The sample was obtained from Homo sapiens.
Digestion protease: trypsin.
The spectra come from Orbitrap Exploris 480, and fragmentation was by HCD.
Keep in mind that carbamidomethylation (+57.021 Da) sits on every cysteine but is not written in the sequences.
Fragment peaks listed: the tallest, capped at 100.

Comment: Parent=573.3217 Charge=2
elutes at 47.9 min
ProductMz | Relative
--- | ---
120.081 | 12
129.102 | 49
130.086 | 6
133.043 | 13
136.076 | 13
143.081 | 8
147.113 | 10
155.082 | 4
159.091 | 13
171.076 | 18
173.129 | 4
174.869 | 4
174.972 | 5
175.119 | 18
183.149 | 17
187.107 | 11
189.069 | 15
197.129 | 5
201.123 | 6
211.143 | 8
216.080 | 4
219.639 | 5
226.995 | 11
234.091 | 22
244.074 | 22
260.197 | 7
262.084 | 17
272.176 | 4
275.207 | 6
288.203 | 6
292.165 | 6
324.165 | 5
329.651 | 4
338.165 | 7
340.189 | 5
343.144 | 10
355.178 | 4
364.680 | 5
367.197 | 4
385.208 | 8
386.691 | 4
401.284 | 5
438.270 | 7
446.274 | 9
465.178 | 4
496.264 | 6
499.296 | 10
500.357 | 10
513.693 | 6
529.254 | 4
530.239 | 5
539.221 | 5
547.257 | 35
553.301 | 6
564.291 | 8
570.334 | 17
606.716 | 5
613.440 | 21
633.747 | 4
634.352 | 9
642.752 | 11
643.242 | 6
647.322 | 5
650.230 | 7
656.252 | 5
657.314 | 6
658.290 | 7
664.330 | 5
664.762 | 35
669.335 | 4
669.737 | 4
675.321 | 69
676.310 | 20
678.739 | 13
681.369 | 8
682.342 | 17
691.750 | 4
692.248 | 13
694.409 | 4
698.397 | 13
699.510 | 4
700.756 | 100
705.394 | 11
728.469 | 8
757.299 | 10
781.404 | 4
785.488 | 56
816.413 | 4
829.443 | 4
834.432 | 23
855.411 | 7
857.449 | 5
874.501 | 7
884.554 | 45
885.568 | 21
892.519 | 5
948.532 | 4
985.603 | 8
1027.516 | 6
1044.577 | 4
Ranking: {"CTVGDIVLLR": "99%"}
Modified residues: only the fixed ones; Monoisotopic mass: 1144.6274 Da; Explained intensity: 23%; Protein's organism: Homo sapiens; Neutral mass: 1144.629 Da; Specificity: one end was not made by the enzyme; Residues the ladder does not order: none
Assignments: a1 133.043, y1 175.119, a2 234.091, b2-H2O 244.074, b2 262.084, y2 288.203, b3-H2O 343.144, internal VGDI 385.208, y3 401.284, y4 500.357, y5 613.440, y6 728.469, y7 785.488, y8 884.554, y9 985.603